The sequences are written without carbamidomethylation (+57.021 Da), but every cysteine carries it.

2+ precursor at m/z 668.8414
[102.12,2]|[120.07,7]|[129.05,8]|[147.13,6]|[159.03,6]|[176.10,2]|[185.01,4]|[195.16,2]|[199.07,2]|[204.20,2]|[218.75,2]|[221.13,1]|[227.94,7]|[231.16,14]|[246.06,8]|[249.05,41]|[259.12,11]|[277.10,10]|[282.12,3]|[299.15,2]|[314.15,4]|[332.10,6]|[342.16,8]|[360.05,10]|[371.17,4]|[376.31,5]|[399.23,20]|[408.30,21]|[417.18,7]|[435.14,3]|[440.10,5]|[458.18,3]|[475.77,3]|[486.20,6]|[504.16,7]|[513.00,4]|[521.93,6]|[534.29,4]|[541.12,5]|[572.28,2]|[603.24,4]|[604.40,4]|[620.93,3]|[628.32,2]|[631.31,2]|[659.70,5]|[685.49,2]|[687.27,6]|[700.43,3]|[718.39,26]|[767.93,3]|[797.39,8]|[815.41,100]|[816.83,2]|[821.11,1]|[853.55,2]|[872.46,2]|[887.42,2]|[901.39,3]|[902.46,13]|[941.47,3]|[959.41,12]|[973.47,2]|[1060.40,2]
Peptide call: EFTGSPPSSATKK
Confidence in the match: firm, 99%
PTMs: none
Calculated monoisotopic mass: 1335.6670 Da
Matched intensity: 68%
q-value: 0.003
Precursor neutral mass: 1335.668 Da
Assignments: 147.13 = y1 +K, 376.31 = y3 +TK, 534.29 = y5 +SA, 718.39 = y7 +PS, 815.41 = y8 +P, 408.30 = y8(2+), 902.46 = y9 +S, 959.41 = y10 +G, 277.10 = b2 +EF, 435.14 = b4 +TG, 129.05 = y1-18, 603.24 = y6-18, 700.43 = y7-18, 797.39 = y8-18, 399.23 = y8-18(2+), 941.47 = y10-18, 259.12 = b2-18, 360.05 = b3-18, 417.18 = b4-18, 504.16 = b5-18, 872.46 = b9-18, 249.05 = a2, 120.07 = imm F

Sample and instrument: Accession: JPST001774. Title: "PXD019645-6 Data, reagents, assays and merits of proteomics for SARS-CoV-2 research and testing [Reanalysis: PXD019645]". The peptides result from digestion with trypsin. The instrument used was Orbitrap Fusion Lumos. Expect fragment mass errors of up to 0.5 m/z.